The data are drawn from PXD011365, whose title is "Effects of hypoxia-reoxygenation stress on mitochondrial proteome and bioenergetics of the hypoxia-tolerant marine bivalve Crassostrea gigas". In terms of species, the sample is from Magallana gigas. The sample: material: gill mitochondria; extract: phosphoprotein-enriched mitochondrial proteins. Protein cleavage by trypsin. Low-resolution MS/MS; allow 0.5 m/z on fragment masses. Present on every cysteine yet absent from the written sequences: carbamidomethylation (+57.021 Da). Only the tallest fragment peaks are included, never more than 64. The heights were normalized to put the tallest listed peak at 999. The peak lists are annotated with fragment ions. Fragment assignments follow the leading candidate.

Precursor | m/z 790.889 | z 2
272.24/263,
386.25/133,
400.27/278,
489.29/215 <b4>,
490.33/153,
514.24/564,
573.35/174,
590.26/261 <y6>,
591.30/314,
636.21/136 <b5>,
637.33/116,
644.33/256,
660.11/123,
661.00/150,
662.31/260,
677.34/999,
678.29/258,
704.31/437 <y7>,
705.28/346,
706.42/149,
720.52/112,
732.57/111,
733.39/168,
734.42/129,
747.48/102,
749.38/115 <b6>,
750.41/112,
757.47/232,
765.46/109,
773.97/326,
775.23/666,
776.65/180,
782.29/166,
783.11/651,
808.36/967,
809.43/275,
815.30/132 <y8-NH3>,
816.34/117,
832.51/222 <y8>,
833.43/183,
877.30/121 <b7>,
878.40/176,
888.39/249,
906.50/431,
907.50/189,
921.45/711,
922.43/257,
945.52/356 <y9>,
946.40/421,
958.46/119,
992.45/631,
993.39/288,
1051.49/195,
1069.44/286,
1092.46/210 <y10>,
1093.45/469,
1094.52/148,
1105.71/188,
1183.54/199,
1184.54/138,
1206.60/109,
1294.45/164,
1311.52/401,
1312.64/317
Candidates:
- NFNLFLQNPSSDGK (confidence 90%)
Modified residues: none | Elemental formula: C70H105N19O23 | Calculated monoisotopic mass: 1579.7631 Da | Share of listed intensity explained: 13% | Bonds covered: 5 of 13 | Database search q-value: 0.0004 | Neutral mass: 1579.763 Da | Stretches of unproven order: N1-L4, P9-K14